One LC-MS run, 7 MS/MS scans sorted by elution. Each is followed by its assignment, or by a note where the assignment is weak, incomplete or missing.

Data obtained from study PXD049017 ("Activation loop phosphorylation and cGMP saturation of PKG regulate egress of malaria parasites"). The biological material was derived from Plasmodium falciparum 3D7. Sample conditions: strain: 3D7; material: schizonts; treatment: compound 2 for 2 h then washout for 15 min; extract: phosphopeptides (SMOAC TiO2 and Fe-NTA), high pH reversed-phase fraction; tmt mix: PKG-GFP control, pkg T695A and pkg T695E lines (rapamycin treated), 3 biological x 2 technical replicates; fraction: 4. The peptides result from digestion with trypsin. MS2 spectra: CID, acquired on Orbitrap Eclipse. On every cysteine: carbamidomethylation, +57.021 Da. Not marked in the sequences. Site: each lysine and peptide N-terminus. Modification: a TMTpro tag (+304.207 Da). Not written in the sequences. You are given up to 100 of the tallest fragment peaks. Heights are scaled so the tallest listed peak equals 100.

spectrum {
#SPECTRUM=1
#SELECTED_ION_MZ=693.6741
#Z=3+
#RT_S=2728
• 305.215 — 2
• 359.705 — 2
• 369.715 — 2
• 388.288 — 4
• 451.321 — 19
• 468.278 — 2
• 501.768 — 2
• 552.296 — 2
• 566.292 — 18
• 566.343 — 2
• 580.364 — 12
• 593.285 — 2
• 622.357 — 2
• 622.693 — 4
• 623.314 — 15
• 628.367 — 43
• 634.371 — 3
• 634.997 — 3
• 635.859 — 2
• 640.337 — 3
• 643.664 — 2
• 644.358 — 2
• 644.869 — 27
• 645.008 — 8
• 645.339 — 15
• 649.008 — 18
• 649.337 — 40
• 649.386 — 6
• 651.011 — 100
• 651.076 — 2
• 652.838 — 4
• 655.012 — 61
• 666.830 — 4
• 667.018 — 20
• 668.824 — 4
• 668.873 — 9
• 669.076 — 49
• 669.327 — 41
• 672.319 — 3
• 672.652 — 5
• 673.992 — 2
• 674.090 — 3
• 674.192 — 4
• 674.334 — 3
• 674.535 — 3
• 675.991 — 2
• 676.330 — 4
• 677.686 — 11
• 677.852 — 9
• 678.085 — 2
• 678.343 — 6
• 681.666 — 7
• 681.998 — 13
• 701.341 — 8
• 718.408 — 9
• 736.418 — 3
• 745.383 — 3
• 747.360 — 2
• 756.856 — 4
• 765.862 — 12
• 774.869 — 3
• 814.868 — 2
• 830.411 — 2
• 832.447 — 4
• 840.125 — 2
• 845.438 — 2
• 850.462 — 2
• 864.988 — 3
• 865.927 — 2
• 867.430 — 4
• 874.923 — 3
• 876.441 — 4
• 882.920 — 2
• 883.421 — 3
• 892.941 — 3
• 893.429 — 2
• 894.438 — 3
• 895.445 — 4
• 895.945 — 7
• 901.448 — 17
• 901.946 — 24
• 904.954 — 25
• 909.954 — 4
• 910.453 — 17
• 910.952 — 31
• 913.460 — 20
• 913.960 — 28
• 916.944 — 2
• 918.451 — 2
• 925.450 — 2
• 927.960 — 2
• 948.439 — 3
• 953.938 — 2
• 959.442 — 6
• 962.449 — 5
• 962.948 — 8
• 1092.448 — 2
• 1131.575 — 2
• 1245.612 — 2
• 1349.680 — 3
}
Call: YNRYTENSS[+79.9663]EK - highly likely, 90%
Modified residues: phosphorylation on S9
Elemental formula: C74[13C]14H138N19[15N]4O32P
Fragment assignments:
305.215 → whole tag
369.715 → b3 2+
451.321 → y1
468.278 → b1
501.768 → b5 2+
566.292 → b6 2+
580.364 → y2
623.314 → b7 2+
649.386 → y3-H3PO4
666.830 → b8 2+
701.341 → b9-H3PO4 2+
736.418 → y4-H3PO4
747.360 → y3
765.862 → b10-H3PO4 2+
850.462 → y5-H3PO4
948.439 → y5
1131.575 → b6
1245.612 → b7

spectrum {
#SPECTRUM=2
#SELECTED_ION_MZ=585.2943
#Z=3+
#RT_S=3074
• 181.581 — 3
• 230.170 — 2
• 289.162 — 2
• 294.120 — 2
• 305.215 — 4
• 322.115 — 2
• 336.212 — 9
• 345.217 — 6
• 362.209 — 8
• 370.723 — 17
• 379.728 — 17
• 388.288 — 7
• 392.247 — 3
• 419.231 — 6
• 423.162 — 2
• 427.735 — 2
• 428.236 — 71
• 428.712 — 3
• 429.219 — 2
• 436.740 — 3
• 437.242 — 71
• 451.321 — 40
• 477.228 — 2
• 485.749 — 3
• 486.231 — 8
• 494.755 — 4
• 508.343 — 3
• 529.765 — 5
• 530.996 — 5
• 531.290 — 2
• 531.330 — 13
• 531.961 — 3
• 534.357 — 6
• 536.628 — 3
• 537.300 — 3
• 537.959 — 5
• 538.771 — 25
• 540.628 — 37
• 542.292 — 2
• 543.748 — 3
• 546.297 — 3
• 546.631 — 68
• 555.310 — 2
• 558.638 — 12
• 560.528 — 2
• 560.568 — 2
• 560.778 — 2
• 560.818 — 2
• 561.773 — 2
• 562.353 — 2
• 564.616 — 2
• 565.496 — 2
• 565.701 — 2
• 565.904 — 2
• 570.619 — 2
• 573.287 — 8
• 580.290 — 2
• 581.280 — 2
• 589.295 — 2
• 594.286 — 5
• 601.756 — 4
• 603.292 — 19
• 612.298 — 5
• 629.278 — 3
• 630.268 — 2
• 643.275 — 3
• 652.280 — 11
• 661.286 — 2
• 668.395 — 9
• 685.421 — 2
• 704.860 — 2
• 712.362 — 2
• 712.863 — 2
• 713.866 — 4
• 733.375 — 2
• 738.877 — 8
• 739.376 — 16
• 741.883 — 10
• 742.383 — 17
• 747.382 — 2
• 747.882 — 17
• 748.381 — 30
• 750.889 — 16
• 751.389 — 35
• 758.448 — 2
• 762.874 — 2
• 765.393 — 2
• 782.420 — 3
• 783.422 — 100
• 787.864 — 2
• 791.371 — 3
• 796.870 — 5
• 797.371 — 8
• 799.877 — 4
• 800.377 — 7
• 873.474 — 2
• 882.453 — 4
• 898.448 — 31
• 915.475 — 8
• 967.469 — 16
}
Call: SYLDDS[+79.9663]HTK - highly likely, 90%; else SYLDDSHT[+79.9663]K - less likely, 10%
The peaks do not settle the modification site.
Modified residues: phosphorylation on S6
Elemental formula: C61[13C]14H119N14[15N]4O27P
Fragment assignments for the leading candidate:
305.215 → whole tag
336.212 → y3-H2O 2+
345.217 → y3 2+
379.728 → y4-H3PO4 2+
392.247 → b1
428.712 → y4 2+
437.242 → y5-H3PO4 2+
451.321 → y1
477.228 → y5-H2O 2+
486.231 → y5 2+
494.755 → y6-H3PO4 2+
534.357 → y2-H2O
537.300 → b2-H2O
543.748 → y6 2+
555.310 → b2
601.756 → b7 2+
603.292 → b8-H3PO4 2+
643.275 → b8-H2O 2+
652.280 → b8 2+
668.395 → b3
758.448 → y4-H3PO4
783.422 → b4
873.474 → y5-H3PO4
898.448 → b5
967.469 → b6-H3PO4

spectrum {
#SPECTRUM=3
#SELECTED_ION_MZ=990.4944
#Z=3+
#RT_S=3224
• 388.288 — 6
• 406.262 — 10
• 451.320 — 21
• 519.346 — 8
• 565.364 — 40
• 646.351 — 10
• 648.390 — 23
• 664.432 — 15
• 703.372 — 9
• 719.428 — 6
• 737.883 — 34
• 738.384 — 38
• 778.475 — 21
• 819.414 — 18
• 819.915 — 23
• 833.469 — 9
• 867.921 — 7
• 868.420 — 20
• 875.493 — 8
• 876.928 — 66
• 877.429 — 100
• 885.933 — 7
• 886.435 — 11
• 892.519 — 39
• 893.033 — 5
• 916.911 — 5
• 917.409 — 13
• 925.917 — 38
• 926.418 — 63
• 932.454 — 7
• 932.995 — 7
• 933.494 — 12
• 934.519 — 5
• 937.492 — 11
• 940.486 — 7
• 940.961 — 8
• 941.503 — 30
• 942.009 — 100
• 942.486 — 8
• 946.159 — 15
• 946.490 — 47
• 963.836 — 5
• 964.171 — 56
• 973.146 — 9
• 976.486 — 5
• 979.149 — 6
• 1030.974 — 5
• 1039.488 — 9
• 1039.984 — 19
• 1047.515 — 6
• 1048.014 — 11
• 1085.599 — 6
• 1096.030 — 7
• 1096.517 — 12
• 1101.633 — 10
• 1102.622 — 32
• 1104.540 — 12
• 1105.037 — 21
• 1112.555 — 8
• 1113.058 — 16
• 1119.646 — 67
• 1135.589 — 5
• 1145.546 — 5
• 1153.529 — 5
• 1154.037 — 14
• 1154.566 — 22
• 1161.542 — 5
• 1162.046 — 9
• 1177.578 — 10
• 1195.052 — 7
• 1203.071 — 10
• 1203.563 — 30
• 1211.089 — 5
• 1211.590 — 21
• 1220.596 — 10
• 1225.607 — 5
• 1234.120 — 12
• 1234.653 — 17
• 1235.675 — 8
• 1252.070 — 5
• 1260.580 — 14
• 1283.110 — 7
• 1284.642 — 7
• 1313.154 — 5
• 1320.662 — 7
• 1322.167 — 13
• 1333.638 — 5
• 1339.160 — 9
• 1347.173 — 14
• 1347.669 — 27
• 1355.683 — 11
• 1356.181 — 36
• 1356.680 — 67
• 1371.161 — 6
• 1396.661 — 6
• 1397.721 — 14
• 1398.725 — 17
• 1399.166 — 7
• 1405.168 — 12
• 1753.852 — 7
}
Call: TIEANTSNRNS[+79.9663]YDQVNNVNK - almost certain, 98%
Modified residues: phosphorylation on S11
Elemental formula: C108[13C]14H200N33[15N]4O46P
Fragment assignments:
406.262 → b1
451.320 → y1
519.346 → b2
565.364 → y2
646.351 → b9 2+
648.390 → b3
664.432 → y3
703.372 → b10 2+
719.428 → b4
737.883 → b11-H3PO4 2+
738.384 → b11-H3PO4 2+ isotope
778.475 → y4
819.414 → b12-H3PO4 2+
819.915 → b12-H3PO4 2+ isotope
833.469 → b5
875.493 → y5-NH3
876.928 → b13-H3PO4 2+
877.429 → b13-H3PO4 2+ isotope
892.519 → y5
916.911 → b13-H2O 2+
917.409 → b13-NH3 2+
925.917 → b13 2+
926.418 → b13 2+ isotope
934.519 → b6
940.961 → b14-H3PO4 2+
1030.974 → b15-NH3 2+
1039.488 → b15 2+
1039.984 → b15 2+ isotope
1047.515 → b16-H3PO4 2+
1048.014 → b16-H3PO4 2+ isotope
1102.622 → y7-NH3
1104.540 → b17-H3PO4 2+
1105.037 → b17-H3PO4 2+ isotope
1112.555 → y17-H3PO4 2+
1113.058 → y17-H3PO4 2+ isotope
1119.646 → y7
1135.589 → b8
1153.529 → b17 2+
1161.542 → y17 2+
1162.046 → y17 2+ isotope
1211.089 → b19-H3PO4 2+

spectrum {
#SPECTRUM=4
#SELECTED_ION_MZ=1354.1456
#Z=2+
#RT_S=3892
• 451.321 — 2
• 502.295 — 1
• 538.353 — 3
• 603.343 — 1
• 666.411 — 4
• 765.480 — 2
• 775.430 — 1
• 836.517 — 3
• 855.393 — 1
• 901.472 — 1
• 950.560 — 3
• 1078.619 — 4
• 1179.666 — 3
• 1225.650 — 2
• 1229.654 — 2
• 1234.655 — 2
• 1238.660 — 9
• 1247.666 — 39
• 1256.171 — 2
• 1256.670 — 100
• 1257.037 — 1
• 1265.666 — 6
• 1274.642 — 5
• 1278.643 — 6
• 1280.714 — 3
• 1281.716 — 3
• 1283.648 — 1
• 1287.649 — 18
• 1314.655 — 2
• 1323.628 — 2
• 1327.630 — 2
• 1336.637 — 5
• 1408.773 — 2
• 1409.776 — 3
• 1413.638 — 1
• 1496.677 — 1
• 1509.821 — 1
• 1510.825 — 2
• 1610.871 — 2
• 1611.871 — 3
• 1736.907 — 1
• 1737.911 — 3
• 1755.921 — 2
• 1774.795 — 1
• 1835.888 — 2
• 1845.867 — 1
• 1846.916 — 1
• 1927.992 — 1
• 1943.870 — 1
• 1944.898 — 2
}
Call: GAS[+79.9663]TTAGS[+79.9663]TTGATTGANAVQSK - more likely than not, 65%; else GAST[+79.9663]TAGS[+79.9663]TTGATTGANAVQSK - less likely, 10%
The peaks do not settle the modification site.
Fragment assignments for the leading candidate:
451.321 → y1
502.295 → b3-H3PO4
538.353 → y2
603.343 → b4-H3PO4
666.411 → y3
765.480 → y4
775.430 → b6-H3PO4
836.517 → y5
855.393 → b6-H2O
950.560 → y6
1078.619 → y8
1179.666 → y9
1280.714 → y10
1281.716 → y10 isotope
1408.773 → y12
1409.776 → y12 isotope
1509.821 → y13
1510.825 → y13 isotope
1610.871 → y14
1611.871 → y14 isotope
1736.907 → y16-H3PO4

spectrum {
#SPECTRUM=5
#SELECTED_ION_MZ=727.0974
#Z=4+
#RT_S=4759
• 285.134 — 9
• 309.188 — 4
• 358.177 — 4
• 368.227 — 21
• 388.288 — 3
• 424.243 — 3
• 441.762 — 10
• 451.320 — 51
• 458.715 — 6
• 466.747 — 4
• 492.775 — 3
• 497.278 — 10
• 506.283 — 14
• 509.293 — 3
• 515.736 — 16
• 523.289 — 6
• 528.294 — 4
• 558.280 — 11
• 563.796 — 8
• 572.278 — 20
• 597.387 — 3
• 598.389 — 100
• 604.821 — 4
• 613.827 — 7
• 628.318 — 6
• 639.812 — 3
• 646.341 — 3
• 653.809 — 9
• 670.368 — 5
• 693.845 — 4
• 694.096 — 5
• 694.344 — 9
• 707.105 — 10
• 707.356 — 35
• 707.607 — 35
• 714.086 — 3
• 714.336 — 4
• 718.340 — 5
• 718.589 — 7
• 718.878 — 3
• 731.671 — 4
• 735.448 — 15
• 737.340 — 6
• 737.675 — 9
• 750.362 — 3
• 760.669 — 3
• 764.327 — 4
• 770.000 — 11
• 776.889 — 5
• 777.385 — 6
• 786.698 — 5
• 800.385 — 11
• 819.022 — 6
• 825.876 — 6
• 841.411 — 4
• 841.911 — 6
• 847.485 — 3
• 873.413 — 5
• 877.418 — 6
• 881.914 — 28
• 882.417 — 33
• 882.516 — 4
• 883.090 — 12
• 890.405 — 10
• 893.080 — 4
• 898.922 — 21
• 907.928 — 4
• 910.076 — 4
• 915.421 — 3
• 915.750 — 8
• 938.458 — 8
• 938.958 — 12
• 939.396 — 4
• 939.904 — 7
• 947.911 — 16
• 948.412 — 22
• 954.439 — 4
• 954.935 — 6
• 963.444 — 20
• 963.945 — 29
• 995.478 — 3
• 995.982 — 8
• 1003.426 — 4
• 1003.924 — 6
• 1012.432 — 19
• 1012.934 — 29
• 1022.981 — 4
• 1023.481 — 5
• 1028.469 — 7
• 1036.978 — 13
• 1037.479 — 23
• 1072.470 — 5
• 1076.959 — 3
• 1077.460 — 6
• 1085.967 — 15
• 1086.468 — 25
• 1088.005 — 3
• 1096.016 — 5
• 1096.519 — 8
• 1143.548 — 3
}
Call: SRS[+79.9663]SNNIYTNEEDEFHFK - more likely than not, 75%; else S[+79.9663]RSSNNIYTNEEDEFHFK - less likely, 15%; else SRSS[+79.9663]NNIYTNEEDEFHFK - less likely, 5%
The peaks do not settle the modification site.
Fragment assignments for the leading candidate:
285.134 → internal-FH
309.188 → b3-H3PO4 2+
358.177 → b3 2+
368.227 → y3 2+
441.762 → y4 2+
451.320 → y1
458.715 → b5 2+
466.747 → b6-H3PO4 2+
497.278 → y5-H2O 2+
506.283 → y5 2+
515.736 → b6 2+
523.289 → b7-H3PO4 2+
563.796 → y6 2+
572.278 → b7 2+
598.389 → y2
604.821 → b8-H3PO4 2+
628.318 → y7 2+
653.809 → b8 2+
735.448 → y3
770.000 → b16 3+
776.889 → b11-H3PO4 2+
777.385 → b11-H3PO4 2+ isotope
800.385 → y10 2+
819.022 → b17 3+
825.876 → b11 2+
841.411 → b12-H3PO4 2+
841.911 → b12-H3PO4 2+ isotope
881.914 → y11 2+
882.417 → y11 2+ isotope
882.516 → y4
890.405 → b12 2+
898.922 → b13-H3PO4 2+
938.458 → y12 2+
938.958 → y12 2+ isotope
939.396 → b13-NH3 2+
939.904 → b13-NH3 2+ isotope
947.911 → b13 2+
948.412 → b13 2+ isotope
963.444 → b14-H3PO4 2+
963.945 → b14-H3PO4 2+ isotope
995.478 → y13 2+
995.982 → y13 2+ isotope
1003.426 → b14-H2O 2+
1003.924 → b14-NH3 2+
1012.432 → b14 2+
1012.934 → b14 2+ isotope
1036.978 → b15-H3PO4 2+
1037.479 → b15-H3PO4 2+ isotope
1076.959 → b15-H2O 2+
1077.460 → b15-NH3 2+
1085.967 → b15 2+
1086.468 → b15 2+ isotope
1096.016 → y15 2+
1096.519 → y15 2+ isotope
1143.548 → b7

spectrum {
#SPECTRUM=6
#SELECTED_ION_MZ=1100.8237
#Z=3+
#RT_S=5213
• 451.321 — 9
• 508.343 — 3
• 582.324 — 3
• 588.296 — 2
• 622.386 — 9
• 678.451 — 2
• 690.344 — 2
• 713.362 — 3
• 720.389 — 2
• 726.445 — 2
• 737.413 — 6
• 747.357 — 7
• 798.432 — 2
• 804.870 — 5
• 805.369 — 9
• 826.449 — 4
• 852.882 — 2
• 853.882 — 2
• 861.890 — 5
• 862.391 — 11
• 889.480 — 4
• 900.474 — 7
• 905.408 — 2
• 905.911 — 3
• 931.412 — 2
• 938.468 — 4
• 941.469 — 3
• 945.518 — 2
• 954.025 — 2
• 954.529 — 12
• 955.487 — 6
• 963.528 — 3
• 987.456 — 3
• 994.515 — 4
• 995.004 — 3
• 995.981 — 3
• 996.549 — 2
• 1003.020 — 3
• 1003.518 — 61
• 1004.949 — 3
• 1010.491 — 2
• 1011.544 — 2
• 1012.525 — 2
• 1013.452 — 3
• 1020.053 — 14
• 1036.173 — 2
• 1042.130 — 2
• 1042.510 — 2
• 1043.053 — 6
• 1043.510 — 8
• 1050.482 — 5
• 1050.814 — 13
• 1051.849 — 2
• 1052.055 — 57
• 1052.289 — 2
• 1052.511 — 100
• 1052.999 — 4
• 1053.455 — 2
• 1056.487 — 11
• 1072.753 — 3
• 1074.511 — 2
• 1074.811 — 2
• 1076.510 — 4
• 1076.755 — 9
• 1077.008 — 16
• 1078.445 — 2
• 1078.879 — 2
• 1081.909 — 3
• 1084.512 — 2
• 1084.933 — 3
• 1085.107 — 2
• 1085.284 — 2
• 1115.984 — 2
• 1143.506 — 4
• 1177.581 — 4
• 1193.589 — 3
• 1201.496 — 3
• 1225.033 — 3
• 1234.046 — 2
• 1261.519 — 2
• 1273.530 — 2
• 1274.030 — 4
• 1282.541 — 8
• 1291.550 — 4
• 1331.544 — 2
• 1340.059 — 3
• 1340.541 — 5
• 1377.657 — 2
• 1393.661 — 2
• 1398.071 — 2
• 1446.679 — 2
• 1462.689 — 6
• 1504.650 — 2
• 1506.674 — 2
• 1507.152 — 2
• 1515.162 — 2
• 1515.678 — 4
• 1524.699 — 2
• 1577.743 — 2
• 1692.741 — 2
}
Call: NYMIEHTANDDNSS[+79.9663]FNYYDNGK - highly likely, 85%; else NYMIEHTANDDNS[+79.9663]SFNYYDNGK - less likely, 5%; else NYMIEHTANDDNSSFNY[+79.9663]YDNGK - less likely, 5%
The peaks do not settle the modification site.
Modified residues: phosphorylation on S14
Elemental formula: C127[13C]14H205N32[15N]4O51PS
Fragment assignments for the leading candidate:
451.321 → y1
508.343 → y2
582.324 → b2
588.296 → b7-H2O 2+
622.386 → y3
713.362 → b3
720.389 → y4-NH3
737.413 → y4
747.357 → b10 2+
804.870 → b11 2+
805.369 → b11 2+ isotope
826.449 → b4
852.882 → b12-H2O 2+
861.890 → b12 2+
900.474 → y5
905.408 → b13 2+
905.911 → b13 2+ isotope
938.468 → b5-NH3
955.487 → b5
1013.452 → b15-H3PO4 2+
1177.581 → y7
1193.589 → b7
1273.530 → b18-H2O 2+
1274.030 → b18-H2O 2+ isotope
1282.541 → b18 2+
1331.544 → b19-NH3 2+
1393.661 → y9-H3PO4
1692.741 → y11

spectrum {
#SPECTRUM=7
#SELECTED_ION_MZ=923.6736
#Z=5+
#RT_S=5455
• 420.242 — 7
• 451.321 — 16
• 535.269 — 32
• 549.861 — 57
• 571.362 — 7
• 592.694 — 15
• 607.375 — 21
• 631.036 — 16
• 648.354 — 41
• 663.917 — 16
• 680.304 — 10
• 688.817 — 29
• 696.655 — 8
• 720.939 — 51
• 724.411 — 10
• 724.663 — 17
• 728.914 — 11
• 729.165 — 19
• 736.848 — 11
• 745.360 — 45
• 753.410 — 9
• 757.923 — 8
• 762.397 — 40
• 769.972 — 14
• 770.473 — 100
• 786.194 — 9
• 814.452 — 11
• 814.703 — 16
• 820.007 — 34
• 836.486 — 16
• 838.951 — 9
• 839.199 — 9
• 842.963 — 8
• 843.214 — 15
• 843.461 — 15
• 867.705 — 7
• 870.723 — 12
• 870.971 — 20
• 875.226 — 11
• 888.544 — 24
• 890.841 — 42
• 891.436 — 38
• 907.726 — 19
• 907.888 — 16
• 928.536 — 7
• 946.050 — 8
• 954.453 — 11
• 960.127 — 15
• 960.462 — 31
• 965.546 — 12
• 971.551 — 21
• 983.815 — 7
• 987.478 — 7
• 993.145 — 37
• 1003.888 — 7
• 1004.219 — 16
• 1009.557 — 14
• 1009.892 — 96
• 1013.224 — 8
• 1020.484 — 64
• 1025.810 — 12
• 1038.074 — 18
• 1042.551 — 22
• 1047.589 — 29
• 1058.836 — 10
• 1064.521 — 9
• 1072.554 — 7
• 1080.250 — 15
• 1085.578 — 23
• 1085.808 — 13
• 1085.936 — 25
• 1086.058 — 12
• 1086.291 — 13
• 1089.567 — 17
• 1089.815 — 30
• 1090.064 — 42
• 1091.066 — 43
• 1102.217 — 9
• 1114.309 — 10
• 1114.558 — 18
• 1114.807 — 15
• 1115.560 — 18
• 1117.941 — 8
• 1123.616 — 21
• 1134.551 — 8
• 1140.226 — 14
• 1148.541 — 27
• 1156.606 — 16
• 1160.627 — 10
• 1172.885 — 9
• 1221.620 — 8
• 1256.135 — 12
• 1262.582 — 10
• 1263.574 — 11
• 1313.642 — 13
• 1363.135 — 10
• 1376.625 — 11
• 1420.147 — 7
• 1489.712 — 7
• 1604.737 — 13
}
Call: DDINEEQNNIDEIYKS[+79.9663]DDHVVNLDNTKK - almost certain, 98%
Modified residues: phosphorylation on S16
Elemental formula: C170[13C]28H318N43[15N]8O71P
Fragment assignments:
420.242 → b1
451.321 → y1
535.269 → b2
549.861 → y4 2+
592.694 → y10 3+
607.375 → y5 2+
631.036 → y11 3+
648.354 → b3
663.917 → y6 2+
720.939 → y7 2+
762.397 → b4
770.473 → y8 2+
820.007 → y9 2+
888.544 → y10 2+
891.436 → b5
946.050 → y11 2+
1020.484 → b6
1025.810 → b20 3+
1038.074 → y13-H3PO4 2+
1042.551 → y18 3+
1058.836 → b21 3+
1080.250 → y19 3+
1134.551 → b23 3+
1148.541 → b7
1172.885 → b24 3+
1221.620 → b15 2+
1256.135 → b16-H3PO4 2+
1262.582 → b8
1313.642 → b17-H3PO4 2+
1376.625 → b9
1420.147 → b18 2+
1489.712 → b10
1604.737 → b11